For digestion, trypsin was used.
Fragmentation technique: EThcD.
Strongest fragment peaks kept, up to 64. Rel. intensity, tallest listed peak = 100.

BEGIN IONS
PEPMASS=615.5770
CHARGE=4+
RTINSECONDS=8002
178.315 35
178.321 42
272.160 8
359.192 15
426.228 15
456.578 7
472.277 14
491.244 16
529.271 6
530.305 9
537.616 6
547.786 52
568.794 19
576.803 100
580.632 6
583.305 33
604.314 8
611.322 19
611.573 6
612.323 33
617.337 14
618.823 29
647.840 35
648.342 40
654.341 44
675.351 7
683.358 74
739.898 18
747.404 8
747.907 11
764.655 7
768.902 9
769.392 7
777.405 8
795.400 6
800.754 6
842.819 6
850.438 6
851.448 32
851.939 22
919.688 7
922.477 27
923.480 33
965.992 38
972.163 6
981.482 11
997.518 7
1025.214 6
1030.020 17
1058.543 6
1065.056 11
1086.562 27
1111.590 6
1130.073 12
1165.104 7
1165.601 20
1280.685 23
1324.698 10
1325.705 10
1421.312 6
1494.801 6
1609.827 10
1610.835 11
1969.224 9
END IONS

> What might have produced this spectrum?
NTLHALAEMLAAAGLDHPSQLSAK, 90%

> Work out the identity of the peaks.
- 272.160: internal LSA
- 426.228: z(8)++
- 491.244: b(9)++
- 530.305: z(5)+
- 547.786: b(10)++
- 568.794: z(11)++
- 576.803: y(11)++
- 583.305: b(11)++
- 604.314: z(12)++
- 612.323: y(12)++
- 617.337: z(6)+
- 618.823: b(12)++
- 647.840: y(13)++
- 648.342: y(13)++ 13C
- 654.341: b(13)++
- 675.351: z(14)++
- 683.358: y(14)++
- 739.898: y(15)++
- 747.907: c(15)++
- 777.405: c(23)+++
- 850.438: b(8)+
- 851.448: z(8)+
- 922.477: c(18)++
- 965.992: c(19)++
- 981.482: b(9)+
- 997.518: y(20)++
- 1030.020: c(20)++
- 1086.562: c(21)++
- 1111.590: c(10)+
- 1130.073: c(22)++
- 1165.104: z(23)++
- 1165.601: b(11)+
- 1324.698: c(13)+
- 1325.705: c(13)+ 13C
- 1494.801: c(15)+
- 1609.827: y(16)+
- 1610.835: y(16)+ 13C